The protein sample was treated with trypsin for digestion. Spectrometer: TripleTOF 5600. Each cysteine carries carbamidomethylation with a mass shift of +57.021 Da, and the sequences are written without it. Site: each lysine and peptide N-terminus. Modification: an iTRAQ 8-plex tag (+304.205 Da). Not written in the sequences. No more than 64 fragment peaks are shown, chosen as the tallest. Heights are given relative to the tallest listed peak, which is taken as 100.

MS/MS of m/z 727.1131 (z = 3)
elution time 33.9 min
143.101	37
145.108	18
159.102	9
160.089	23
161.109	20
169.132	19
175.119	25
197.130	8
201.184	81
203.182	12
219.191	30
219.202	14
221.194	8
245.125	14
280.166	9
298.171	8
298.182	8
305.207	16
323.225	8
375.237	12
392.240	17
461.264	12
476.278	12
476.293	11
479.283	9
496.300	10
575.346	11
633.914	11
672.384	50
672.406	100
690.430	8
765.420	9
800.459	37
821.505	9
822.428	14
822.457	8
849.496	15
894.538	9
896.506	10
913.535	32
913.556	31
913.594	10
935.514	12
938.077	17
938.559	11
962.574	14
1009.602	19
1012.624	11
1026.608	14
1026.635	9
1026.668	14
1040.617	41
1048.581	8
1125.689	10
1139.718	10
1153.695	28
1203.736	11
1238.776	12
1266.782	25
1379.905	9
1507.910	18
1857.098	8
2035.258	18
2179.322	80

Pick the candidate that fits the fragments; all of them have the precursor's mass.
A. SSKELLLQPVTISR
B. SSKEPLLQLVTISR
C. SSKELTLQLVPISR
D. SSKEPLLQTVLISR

SSKELLLQPVTISR, candidate A.

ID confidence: 0.99
Ion assignments:
ion	m/z
y1	175.12
y2-NH3	245.13
y3	375.24
b1	392.24
b2-H2O	461.26
y4	476.28
b2	479.28
y5	575.35
y6	672.41
b7(2+)	690.43
y7	800.46
y13(2+)	894.54
y8-NH3	896.51
y8	913.56
y9-NH3	1009.60
a4	1012.62
y9	1026.64
b4	1040.62
y10	1139.72
b5	1153.70
b6	1266.78
b8	1507.91
prec	2179.32